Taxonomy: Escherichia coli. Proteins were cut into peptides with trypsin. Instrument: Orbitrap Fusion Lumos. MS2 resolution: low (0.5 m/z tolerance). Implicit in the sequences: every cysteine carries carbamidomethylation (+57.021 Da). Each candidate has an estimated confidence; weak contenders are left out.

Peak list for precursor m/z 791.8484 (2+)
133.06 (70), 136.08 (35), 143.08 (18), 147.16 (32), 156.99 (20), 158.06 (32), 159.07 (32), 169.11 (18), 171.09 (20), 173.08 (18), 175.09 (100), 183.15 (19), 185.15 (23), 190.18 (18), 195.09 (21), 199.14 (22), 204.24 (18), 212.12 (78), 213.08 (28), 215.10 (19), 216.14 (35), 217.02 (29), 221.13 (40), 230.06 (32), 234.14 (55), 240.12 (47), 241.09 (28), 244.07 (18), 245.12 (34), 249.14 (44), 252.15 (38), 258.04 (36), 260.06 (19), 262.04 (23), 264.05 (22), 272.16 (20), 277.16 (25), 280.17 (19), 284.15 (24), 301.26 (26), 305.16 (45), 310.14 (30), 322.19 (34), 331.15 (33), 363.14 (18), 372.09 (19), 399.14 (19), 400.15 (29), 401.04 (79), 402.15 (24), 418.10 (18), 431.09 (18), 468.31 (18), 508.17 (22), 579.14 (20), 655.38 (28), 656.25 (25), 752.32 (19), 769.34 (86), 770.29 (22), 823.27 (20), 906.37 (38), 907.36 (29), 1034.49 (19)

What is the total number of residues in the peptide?
Residue count: 12.

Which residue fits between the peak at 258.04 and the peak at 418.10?
The difference is 160.06, which corresponds to cysteine (C) with carbamidomethylation, residue mass 160.03.

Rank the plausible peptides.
{"QECMQHNFSVFR": "99%"}

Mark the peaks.
175.09 y1, 769.34 y6, 401.04 b3-NH3, 240.12 b2-H2O, 906.37 y7, 258.04 b2, 322.19 y2, 230.06 a2, 400.15 b3-H2O, 655.38 y5, 402.15 b3-NH3 13C, 770.29 y6 13C, 508.17 y4, 156.99 y1-H2O, 752.32 y6-NH3, 1034.49 y8, 418.10 b3